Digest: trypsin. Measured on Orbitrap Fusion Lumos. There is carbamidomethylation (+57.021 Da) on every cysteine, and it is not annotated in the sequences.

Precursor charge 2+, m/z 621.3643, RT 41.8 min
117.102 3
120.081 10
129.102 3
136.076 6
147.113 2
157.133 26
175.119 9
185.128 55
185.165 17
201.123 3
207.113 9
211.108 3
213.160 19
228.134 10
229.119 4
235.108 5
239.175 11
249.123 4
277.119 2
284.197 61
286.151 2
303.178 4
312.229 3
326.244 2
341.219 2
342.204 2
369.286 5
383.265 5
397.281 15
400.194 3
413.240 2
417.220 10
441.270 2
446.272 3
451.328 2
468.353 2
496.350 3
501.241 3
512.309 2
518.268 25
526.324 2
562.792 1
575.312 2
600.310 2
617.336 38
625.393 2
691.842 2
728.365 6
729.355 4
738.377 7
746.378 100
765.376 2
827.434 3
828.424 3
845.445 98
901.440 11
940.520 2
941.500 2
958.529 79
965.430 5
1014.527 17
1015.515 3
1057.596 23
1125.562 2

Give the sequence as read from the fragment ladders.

The 2+ precursor ion, m/z 621.3643, has neutral mass 1240.714 Da.

With water plus a proton (19.018) as the starting point, the y ladder from the C-terminus reads:
y1 175.119: +156.101 = R
y2 303.178: +128.059 = Q
y3 417.220: +114.042 = N
y4 518.268: +101.048 = T
y5 617.336: +99.068 = V
y6 746.378: +129.042 = E
y7 845.445: +99.067 = V
y8 958.529: +113.084 = L/I
y9 1057.596: +99.067 = V
Between the last y ion and the whole peptide (MH+): 184.13 = a gap consistent with A + L/I

b ladder as read from the N-terminus, with a proton (1.007) as the base:
b2 185.128: +184.121 = a gap consistent with A + L/I
b3 284.197: +99.069 = V
b4 397.281: +113.084 = L/I
b5 496.350: +99.069 = V
b6 625.393: +129.043 = E

Partial sequence: (184.121 Da)VLVEVTNQR. Leu and Ile weigh the same, so both are written L.

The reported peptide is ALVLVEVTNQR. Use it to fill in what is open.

AL accounts for the 184.121 gap (calc. 184.121).
Its calculated mass is 1240.714 Da, and the precursor gives 1240.714.

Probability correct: 99%
Fragment annotation: a2 at 157.133, y1 at 175.119, b2 at 185.128, internal LV-CO at 185.165, internal VT at 201.123, internal VE-H2O at 211.108, internal LV at 213.160, internal VE at 229.119, b3 at 284.197, y2-NH3 at 286.151, y2 at 303.178, internal VLV at 312.229, internal LVL at 326.244, internal LVE at 342.204, a4 at 369.286, b4 at 397.281, y3-NH3 at 400.194, y3 at 417.220, internal VLVE at 441.270, a5 at 468.353, b5 at 496.350, y4-NH3 at 501.241, y4 at 518.268, y5-NH3 at 600.310, y5 at 617.336, b6 at 625.393, y6-H2O at 728.365, y6-NH3 at 729.355, y6 at 746.378, y7-H2O at 827.434, y7-NH3 at 828.424, y7 at 845.445, y8-H2O at 940.520, y8-NH3 at 941.500, y8 at 958.529, y9 at 1057.596